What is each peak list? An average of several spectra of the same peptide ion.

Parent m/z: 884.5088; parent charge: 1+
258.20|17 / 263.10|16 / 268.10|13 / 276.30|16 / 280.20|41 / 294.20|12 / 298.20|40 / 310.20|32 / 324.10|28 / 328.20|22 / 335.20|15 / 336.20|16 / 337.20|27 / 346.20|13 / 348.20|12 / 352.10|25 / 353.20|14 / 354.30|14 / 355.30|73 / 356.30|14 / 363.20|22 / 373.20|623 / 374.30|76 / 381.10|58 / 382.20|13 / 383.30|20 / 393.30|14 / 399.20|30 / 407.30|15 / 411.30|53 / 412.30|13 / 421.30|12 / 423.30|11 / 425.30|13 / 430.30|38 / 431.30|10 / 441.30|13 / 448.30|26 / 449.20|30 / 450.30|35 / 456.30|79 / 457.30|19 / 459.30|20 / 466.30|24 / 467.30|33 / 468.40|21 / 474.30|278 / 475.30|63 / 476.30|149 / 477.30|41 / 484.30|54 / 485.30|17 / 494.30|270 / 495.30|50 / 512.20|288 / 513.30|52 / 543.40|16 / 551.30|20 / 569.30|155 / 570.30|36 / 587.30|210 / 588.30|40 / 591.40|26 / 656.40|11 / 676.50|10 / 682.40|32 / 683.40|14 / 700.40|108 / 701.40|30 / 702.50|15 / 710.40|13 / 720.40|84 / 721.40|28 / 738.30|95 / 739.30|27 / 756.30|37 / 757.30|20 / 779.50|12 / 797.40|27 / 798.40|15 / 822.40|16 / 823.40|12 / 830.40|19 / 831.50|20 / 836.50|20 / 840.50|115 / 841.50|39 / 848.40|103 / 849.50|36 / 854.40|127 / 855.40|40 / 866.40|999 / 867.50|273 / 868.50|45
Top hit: SPLLTPEK
Assignment confidence: firm, 99%
Mods: none; Molecular formula: C40H69N9O13; Cleavages seen: 5 of 7; Protein match: Aconitate hydratase B (acnB, P36683); Species: Escherichia coli
Identified fragments:
373.20	y3
474.30	y4
587.30	y5
700.40	y6
512.20	b5
738.30	b7
569.30	y5-18
494.30	b5-18
720.40	b7-18
866.40	precursor-18
374.30	y3 M+1
475.30	y4 M+1
495.30	b5-18 M+1
513.30	b5 M+1
570.30	y5-18 M+1
588.30	y5 M+1
701.40	y6 M+1
721.40	b7-18 M+1
739.30	b7 M+1

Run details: Source species: Escherichia coli. Fragmentation used: CID. Fragment tolerance: 0.5 m/z.